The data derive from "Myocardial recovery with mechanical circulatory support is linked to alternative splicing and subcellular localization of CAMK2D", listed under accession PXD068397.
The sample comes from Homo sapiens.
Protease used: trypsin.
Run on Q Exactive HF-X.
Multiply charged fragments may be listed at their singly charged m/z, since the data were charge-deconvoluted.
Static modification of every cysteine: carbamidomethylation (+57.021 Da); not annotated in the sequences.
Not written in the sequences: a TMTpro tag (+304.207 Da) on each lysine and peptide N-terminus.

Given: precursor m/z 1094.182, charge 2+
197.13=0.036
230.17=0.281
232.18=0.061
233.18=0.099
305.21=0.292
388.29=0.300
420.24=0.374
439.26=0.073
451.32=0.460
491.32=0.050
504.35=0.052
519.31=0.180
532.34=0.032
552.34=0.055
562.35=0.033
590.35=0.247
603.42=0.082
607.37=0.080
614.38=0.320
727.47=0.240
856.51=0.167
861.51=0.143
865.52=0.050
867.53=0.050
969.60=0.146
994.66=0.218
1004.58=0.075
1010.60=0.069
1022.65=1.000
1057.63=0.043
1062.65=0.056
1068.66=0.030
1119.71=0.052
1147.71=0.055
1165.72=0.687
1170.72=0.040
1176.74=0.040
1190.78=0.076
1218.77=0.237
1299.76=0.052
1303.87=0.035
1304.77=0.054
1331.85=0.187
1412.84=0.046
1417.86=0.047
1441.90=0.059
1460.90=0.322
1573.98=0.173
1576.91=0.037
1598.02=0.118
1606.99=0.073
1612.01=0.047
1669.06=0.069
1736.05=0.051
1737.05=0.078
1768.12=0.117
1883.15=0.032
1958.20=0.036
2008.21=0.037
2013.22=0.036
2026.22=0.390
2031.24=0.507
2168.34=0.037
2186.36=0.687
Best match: DVAKPVIELYK (99%)
PTMs: only the fixed ones
Chemical formula: C84[13C]21H174N16[15N]6O26
Monoisotopic mass: 2186.3496 Da
Cleavages seen: 10 of 10
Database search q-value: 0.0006
Protein: Adenylate kinase 4, mitochondrial (AK4, P27144)
Species: Homo sapiens
Precursor neutral mass: 2186.349 Da
Stretches of unproven order: none
Annotated peaks: 451.32 [y1], 614.38 [y2], 727.47 [y3], 856.51 [y4], 969.60 [y5], 1068.66 [y6], 1165.72 [y7], 1598.02 [y8], 1669.06 [y9], 1768.12 [y10], 420.24 [b1], 519.31 [b2], 590.35 [b3], 1022.65 [b4], 1119.71 [b5], 1218.77 [b6], 1331.85 [b7], 1460.90 [b8], 1573.98 [b9], 1737.05 [b10], 1147.71 [y7-H2O], 491.32 [a2], 562.35 [a3], 994.66 [a4], 1190.78 [a6], 1303.87 [a7], 197.13 [internal PV], 439.26 [internal PVIE], 504.35 [internal AK], 552.34 [internal PVIEL], 603.42 [internal VAK], 305.21 [cleaved tag]